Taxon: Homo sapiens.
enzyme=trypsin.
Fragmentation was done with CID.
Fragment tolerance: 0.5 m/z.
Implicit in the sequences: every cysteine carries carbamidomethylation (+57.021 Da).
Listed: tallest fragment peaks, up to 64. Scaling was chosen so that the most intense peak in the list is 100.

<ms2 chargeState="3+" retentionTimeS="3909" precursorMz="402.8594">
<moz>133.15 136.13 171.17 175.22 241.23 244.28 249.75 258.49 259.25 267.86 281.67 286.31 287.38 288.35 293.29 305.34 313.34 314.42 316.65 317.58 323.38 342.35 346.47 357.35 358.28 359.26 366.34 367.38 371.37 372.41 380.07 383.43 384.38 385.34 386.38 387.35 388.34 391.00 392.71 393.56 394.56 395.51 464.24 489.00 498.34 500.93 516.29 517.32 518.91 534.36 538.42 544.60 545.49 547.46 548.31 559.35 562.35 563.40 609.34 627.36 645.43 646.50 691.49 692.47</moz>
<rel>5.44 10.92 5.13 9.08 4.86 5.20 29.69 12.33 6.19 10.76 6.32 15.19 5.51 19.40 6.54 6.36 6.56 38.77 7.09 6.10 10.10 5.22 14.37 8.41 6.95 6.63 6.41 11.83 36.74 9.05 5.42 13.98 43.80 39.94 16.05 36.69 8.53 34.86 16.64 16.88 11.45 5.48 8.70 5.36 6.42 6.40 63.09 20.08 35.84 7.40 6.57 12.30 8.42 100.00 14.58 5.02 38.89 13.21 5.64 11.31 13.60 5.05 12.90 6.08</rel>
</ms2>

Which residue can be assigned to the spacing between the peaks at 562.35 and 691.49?
Gap: 129.14 | Match: glutamate (E) | Residue mass: 129.04

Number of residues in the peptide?
10 residues in total.

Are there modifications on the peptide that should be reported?
Yes, it carries oxidation on M4.

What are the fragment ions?
b2: 171.17
y1: 175.22
b5++: 281.67
b3: 286.31
y5++: 323.38
b6++: 346.47
y3-H2O: 367.38
y4-H2O: 498.34
y4: 516.29
y4 isotope: 517.32
y8++: 518.91
b5: 562.35
b5 isotope: 563.40
y5: 645.43
y5 isotope: 646.50
b6: 691.49
b6 isotope: 692.47

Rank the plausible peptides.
{"VADM(+15.99)EEMLPR": "90%"}

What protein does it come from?
Carboxypeptidase Q (CPQ, Q9Y646), residues 462 to 471.

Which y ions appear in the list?
y1, y4, y5 and y8.

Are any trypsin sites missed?
Zero missed sites.

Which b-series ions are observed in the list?
b2, b3, b5 and b6.